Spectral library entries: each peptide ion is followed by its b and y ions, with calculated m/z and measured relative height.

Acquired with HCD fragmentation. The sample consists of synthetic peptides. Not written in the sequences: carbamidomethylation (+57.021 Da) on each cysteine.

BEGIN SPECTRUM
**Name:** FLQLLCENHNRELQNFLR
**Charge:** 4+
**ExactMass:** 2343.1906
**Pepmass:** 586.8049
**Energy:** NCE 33
175.119 (23) "y1+"
261.160 (27) "b2+"
288.203 (10) "y2+"
389.218 (10) "b3+"
435.271 (5) "y3+"
480.920 (2) "y11+++"
538.304 (6) "y8++"
549.314 (8) "y4+"
577.278 (29) "y13+++"
595.325 (23) "y9++"
614.972 (37) "y14+++"
652.667 (26) "y15+++"
663.855 (19) "y10++"
677.373 (8) "y5+"
695.353 (2) "y16+++"
720.876 (29) "y11++"
785.398 (44) "y12++"
790.457 (5) "y6+"
865.413 (100) "y13++"
919.500 (3) "y7+"
921.955 (87) "y14++"
978.497 (32) "y15++"
END SPECTRUM

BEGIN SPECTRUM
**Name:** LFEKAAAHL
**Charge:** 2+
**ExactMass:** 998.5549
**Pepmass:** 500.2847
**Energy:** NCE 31
132.102 (9) "y1+"
261.160 (52) "b2+"
269.161 (65) "y2+"
340.198 (13) "y3+"
370.208 (16) "y7++"
411.235 (17) "y4+"
434.737 (20) "b8++"
443.743 (100) "y8++"
482.272 (43) "y5+"
610.367 (54) "y6+"
731.409 (28) "b7+"
739.410 (85) "y7+"
868.468 (9) "b8+"
886.478 (43) "y8+"
END SPECTRUM

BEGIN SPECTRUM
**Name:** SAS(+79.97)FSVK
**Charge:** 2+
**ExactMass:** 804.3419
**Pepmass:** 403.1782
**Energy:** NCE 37
147.113 (100) "y1+"
159.076 (10) "b2+"
246.181 (22) "y2+"
333.213 (45) "y3+"
480.282 (11) "y4+"
END SPECTRUM

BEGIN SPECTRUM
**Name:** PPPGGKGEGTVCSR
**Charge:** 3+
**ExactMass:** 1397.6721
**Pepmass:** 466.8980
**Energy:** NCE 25
195.113 (9) "b2+"
360.687 (3) "b8++"
422.182 (5) "y3+"
521.250 (3) "y4+"
554.264 (5) "y11++"
602.791 (100) "y12++"
622.298 (2) "y5+"
651.317 (52) "y13++"
679.319 (7) "y6+"
865.383 (3) "y8+"
END SPECTRUM

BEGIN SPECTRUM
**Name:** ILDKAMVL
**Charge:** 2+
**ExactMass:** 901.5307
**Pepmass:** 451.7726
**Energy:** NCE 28
132.102 (89) "y1+"
227.175 (30) "b2+"
231.170 (19) "y2+"
336.691 (3) "b6++"
342.202 (4) "b3+"
470.297 (7) "b4+"
541.334 (16) "b5+"
561.343 (8) "y5+"
672.375 (72) "b6+"
676.370 (100) "y6+"
771.443 (49) "b7+"
789.454 (61) "y7+"
END SPECTRUM

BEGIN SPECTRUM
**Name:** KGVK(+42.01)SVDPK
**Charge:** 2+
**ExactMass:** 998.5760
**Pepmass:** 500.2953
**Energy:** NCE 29
147.113 (8) "y1+"
244.166 (100) "y2+"
285.192 (1) "b3+"
455.298 (4) "b4+"
542.330 (1) "b5+"
545.293 (1) "y5+"
641.398 (2) "b6+"
715.398 (1) "y6+"
756.425 (89) "b7+"
871.488 (5) "y8+"
END SPECTRUM

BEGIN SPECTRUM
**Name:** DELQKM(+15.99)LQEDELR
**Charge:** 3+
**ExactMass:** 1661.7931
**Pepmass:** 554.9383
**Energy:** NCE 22
175.119 (3) "y1+"
245.077 (69) "b2+"
288.203 (6) "y2+"
331.161 (2) "y5++"
358.161 (17) "b3+"
381.179 (8) "b6++"
395.190 (6) "y6++"
417.246 (5) "y3+"
437.721 (8) "b7++"
451.733 (4) "y7++"
486.219 (6) "b4+"
501.750 (18) "b8++"
525.250 (3) "y8++"
532.273 (19) "y4+"
566.271 (8) "b9++"
589.298 (45) "y9++"
614.314 (4) "b5+"
623.785 (2) "b10++"
653.327 (62) "y10++"
661.315 (46) "y5+"
688.306 (1) "b11++"
709.869 (100) "y11++"
761.350 (9) "b6+"
774.390 (1) "y12++"
789.374 (12) "y6+"
874.434 (6) "b7+"
902.458 (2) "y7+"
1002.492 (2) "b8+"
END SPECTRUM